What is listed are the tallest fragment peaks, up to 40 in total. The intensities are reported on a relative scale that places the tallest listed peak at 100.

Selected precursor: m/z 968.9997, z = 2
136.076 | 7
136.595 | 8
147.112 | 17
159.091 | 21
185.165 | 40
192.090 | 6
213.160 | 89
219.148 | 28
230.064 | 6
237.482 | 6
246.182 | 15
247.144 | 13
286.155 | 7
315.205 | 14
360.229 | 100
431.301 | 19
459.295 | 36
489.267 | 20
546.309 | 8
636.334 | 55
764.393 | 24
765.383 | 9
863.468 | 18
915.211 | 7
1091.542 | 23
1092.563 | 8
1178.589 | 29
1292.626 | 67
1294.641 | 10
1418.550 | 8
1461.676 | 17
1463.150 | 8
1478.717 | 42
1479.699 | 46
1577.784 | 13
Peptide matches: {"LVFVWNSNNVQFQDVK": 0.99}
Mods: none; Monoisotopic mass: 1935.9843 Da; Mass error: +0.3 ppm; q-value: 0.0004; From protein: Exopolygalacturonase (BKM63_20475, A0A1J7CFJ6); Protein positions: 189-204; Organism: Flavobacterium johnsoniae
Interpreted peaks:
- y1, 147.112
- immonium W, 159.091
- a2, 185.165
- b2, 213.160
- VF-28 internal, 219.148
- y2, 246.182
- VF internal, 247.144
- VW internal, 286.155
- b3, 360.229
- a4, 431.301
- b4, 459.295
- y4, 489.267
- y5, 636.334
- y6, 764.393
- y7, 863.468
- y9, 1091.542
- y10, 1178.589
- y11, 1292.626
- y12-17, 1461.676
- y12, 1478.717
- y13, 1577.784

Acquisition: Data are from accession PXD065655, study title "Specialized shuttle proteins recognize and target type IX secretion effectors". The specimen is from Flavobacterium johnsoniae. Sample conditions: strain: CJ1827 (streptomycin-resistant derivative of ATCC 17061); material: cell lysate; medium: Casitone Yeast Extract (CYE); extract: anti-GFP co-immunoprecipitation after DSSO cross-linking. enzyme=trypsin. Measurements were performed with Q Exactive Plus as the instrument. Charge deconvolution was applied to those fragments whose charge was readable.